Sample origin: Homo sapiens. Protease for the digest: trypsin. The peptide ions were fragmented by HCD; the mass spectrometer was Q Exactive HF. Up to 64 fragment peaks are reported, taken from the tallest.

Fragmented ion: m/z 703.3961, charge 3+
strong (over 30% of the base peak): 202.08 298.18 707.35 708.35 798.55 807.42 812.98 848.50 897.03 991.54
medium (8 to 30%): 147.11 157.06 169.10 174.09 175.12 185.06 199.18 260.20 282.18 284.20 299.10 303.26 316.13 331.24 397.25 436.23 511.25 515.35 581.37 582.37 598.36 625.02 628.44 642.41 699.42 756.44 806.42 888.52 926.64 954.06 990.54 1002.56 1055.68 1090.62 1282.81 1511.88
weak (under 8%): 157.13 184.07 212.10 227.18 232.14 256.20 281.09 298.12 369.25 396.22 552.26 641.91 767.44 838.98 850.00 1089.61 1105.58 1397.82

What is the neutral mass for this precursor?
The expression (m/z − 1.00728) × 3 evaluates to 2107.166 Da.

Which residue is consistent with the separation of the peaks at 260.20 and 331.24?
The two peaks differ by 71.04; this matches alanine (A), residue mass 71.04.

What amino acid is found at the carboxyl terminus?
Residue: lysine (K).

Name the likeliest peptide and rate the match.
NSNPALNDNLEKGLLK[+56.0262]ALK
Certainty: 90%

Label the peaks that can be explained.
147.11 y1
169.10 internal PA
174.09 a2
184.07 b2-H2O
185.06 b2-NH3
199.18 internal LL-CO
202.08 b2
212.10 internal NP
227.18 internal LL
260.20 y2
282.18 internal PAL
284.20 internal GLL
298.12 b3-H2O
299.10 b3-NH3
316.13 b3
331.24 y3
369.25 internal LK[+56.0262]A
396.22 internal NPAL
511.25 internal PALND
515.35 y4
598.36 y16+++
628.44 y5
641.91 y11++
642.41 y11++ isotope
699.42 y12++
756.44 y13++
798.55 y7
812.98 y14++
848.50 y15++
888.52 y16-NH3++
897.03 y16++
926.64 y8
954.06 y17++
1055.68 y9
1282.81 y11
1397.82 y12
1511.88 y13